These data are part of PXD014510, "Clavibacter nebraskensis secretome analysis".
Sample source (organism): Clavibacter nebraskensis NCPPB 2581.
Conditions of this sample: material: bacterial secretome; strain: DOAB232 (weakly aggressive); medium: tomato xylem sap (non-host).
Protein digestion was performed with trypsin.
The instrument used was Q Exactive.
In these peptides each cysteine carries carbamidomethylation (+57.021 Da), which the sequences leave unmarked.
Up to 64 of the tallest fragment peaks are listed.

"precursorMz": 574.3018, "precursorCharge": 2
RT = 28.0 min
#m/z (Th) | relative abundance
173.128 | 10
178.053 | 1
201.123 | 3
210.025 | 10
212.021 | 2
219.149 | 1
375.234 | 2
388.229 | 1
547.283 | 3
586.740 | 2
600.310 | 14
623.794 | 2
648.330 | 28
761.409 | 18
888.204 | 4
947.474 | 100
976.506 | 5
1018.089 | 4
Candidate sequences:
1. TVGEITGDVTR [99%]
Calculated mass: 1146.5881 Da
Share of listed intensity explained: 78%
Cleavages seen: 5 of 10
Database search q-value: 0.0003
From protein: Secreted 5'-nucleotidase (CMN_01095, A0AAI8ZHI1)
Neutral mass: 1146.589 Da
Stretches of unproven order: T1-V2, G3-E4, G7-D8, V9-R11
Assignments:
  375.23 y3
  547.28 y5
  648.33 y6
  761.41 y7
  947.47 y9
  201.12 b2
  173.13 a2